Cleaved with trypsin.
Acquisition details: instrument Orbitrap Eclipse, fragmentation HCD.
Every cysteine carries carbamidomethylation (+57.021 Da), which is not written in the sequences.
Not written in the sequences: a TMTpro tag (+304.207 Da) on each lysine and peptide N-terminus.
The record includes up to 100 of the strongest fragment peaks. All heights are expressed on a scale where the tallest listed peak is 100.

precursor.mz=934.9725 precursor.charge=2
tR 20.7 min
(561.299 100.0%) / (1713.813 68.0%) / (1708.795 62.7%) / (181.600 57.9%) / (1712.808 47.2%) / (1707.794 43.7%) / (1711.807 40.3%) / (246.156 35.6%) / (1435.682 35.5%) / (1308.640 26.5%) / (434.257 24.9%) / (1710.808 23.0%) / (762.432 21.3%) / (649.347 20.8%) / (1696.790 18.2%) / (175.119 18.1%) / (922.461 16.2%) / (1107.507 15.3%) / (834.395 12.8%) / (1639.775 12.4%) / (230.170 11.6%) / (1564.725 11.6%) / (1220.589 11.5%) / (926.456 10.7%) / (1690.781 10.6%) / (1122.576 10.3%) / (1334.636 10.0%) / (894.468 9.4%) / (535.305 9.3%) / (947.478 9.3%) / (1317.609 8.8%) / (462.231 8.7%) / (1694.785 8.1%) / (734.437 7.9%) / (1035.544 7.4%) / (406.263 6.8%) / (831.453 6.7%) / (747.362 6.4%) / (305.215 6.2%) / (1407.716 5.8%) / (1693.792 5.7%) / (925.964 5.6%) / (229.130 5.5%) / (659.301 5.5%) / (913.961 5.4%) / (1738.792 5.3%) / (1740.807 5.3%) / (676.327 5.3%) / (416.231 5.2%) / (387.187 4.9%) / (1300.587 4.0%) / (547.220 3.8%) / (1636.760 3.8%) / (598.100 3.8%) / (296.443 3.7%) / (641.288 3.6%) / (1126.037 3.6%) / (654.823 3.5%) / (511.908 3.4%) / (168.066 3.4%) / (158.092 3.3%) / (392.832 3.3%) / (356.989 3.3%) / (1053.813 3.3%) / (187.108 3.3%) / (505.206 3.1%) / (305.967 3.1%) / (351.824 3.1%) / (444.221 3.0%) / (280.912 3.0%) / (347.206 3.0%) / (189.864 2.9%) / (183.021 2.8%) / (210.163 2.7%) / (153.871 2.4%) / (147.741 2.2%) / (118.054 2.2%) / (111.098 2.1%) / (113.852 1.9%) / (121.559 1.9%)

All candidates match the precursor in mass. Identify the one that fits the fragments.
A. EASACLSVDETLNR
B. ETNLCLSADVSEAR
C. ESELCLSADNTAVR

Result: B, ETNLCLSADVSEAR.

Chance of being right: 99%
Peak labels:
mz,ion
561.299,y5
246.156,y2
1435.682,y13
1308.640,b9
434.257,b1
762.432,b4
649.347,b3
175.119,y1
922.461,b5
1107.507,y10
834.395,y8
1220.589,y11
926.456,precursor-NH3^2+
1122.576,b7
1334.636,y12
894.468,a5
535.305,b2
947.478,y9
1317.609,y12-NH3
462.231,y4
734.437,a4
1035.544,b6
406.263,a1
747.362,y7
305.215,tag ion
1407.716,b10
925.964,precursor-H2O^2+
229.130,y2-NH3
659.301,y6-NH3
676.327,y6
387.187,int. LSAD
158.092,y1-NH3
187.108,int. VS
444.221,y4-H2O